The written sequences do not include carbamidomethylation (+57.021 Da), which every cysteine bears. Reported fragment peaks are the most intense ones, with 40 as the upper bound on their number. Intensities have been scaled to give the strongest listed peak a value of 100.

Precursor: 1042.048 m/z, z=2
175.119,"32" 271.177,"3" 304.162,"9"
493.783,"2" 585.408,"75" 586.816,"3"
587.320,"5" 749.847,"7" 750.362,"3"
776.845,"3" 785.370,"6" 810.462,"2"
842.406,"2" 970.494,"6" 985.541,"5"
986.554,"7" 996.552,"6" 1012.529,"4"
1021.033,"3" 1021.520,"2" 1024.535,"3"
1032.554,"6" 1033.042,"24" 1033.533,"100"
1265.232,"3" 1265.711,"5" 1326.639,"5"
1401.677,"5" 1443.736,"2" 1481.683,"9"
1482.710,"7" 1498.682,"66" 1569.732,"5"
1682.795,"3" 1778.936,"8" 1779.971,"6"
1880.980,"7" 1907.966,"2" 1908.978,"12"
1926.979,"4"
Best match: RGGGIGAAGLCGGGGQGDALILR
P(correct): 90%
Share of listed intensity explained: 80%
Neutral mass: 2082.081 Da
Peak labels: {"1033.533": "p-17(2+)", "585.408": "y5", "1498.682": "b18", "175.119": "y1", "1033.042": "p-18(2+)", "1908.978": "b22", "1481.683": "b18-17", "749.847": "b18(2+)", "1880.980": "a22", "785.370": "b19(2+)", "970.494": "b11", "1569.732": "b19", "1326.639": "b16", "1926.979": "y22", "271.177": "y2-17", "1682.795": "b20", "776.845": "b19-17(2+)", "1443.736": "y15", "810.462": "b10"}

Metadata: The sample was sourced from Frankia alni ACN14a. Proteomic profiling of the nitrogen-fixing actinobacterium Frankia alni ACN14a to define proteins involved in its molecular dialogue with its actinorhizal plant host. Peptides were produced with trypsin as the protease. The mass spectrometer used for acquisition was Q Exactive.